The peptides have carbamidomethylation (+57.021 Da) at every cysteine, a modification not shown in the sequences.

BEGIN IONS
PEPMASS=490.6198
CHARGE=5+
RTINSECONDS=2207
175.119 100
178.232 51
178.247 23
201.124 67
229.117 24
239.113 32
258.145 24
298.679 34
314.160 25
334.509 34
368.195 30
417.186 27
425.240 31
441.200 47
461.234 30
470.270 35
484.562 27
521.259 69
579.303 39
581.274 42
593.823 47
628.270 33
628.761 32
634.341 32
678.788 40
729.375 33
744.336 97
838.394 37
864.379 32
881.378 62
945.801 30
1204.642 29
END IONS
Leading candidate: THM[+15.9949]HDLKDVTCDVHYENYR
Estimated probability: 90%
Modifications: oxidation on M3
Molecular formula: C103H153N31O35S2
Error: +1.6 ppm
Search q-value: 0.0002
Measured neutral mass: 2448.063 Da
Peak identities: 175.119 -> y1, 239.113 -> b2, 441.200 -> y6²⁺, 581.274 -> y4, 628.270 -> y9²⁺, 678.788 -> y10²⁺, 744.336 -> y5, 864.379 -> y6-NH3, 881.378 -> y6

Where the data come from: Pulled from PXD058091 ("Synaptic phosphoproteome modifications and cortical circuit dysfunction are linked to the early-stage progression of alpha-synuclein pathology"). Species sampled: Mus musculus. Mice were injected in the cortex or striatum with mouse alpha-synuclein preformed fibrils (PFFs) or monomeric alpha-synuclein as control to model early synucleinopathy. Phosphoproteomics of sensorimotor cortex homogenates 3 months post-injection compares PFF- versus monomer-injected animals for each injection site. The digestion used trypsin. The instrument in this experiment was Orbitrap Fusion Lumos; ions were fragmented by HCD.